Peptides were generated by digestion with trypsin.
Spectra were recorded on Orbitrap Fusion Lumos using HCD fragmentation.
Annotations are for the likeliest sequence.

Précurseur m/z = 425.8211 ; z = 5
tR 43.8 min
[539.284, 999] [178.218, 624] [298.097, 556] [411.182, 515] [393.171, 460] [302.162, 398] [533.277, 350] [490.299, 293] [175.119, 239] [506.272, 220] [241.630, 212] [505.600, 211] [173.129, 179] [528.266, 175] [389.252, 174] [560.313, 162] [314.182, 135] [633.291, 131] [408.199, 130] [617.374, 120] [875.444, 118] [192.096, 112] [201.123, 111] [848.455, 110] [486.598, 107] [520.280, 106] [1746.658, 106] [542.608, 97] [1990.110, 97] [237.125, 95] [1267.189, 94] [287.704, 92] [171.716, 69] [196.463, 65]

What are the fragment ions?
173.129: internal VT-CO | 175.119: y1 | 201.123: internal VT | 298.097: b2 | 314.182: y5 2+ | 389.252: y3 | 393.171: b3-H2O | 411.182: b3 | 490.299: y4 | 505.600: y11 3+ | 539.284: y12 3+

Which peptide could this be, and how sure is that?
HC(cam)LVTYRPDK(gg)NHTTIR, high, 99%

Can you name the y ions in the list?
y1, y3, y4, y5, y11 and y12.

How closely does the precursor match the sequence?
By calculation the m/z is 425.8202, which means an error of +2.1 ppm.